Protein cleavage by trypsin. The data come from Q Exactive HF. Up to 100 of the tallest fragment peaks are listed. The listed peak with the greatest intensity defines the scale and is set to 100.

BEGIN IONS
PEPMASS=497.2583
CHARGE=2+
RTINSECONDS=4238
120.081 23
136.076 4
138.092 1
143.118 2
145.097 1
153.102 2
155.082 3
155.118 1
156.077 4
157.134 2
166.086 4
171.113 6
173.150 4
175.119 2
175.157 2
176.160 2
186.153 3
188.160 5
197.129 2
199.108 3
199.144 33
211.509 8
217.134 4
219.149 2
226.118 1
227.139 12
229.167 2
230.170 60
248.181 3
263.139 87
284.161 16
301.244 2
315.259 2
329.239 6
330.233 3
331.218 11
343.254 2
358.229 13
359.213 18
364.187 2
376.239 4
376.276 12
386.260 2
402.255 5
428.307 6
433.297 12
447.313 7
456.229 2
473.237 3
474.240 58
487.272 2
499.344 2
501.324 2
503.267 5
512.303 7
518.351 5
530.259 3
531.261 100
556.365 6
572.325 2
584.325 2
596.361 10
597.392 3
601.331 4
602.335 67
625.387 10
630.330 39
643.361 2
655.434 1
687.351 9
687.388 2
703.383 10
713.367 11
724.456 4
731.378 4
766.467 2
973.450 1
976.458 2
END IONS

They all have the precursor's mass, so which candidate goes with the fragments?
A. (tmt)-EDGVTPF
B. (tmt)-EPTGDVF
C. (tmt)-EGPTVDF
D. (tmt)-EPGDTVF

A = (tmt)-EDGVTPF. Match counts for b and y ions: 8 for A, 2 for B, 2 for C and 2 for D.

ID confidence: secure, 98%
Peak identities:
mz,ion
120.081,immonium F
166.086,y1
171.113,internal TP-CO
199.108,internal TP
230.170,whole tag
263.139,y2
331.218,a1
359.213,b1
364.187,y3
456.229,b2-H2O
474.240,b2
503.267,a3
531.261,b3
602.335,a4
630.330,b4
703.383,a5
713.367,b5-H2O
731.378,b5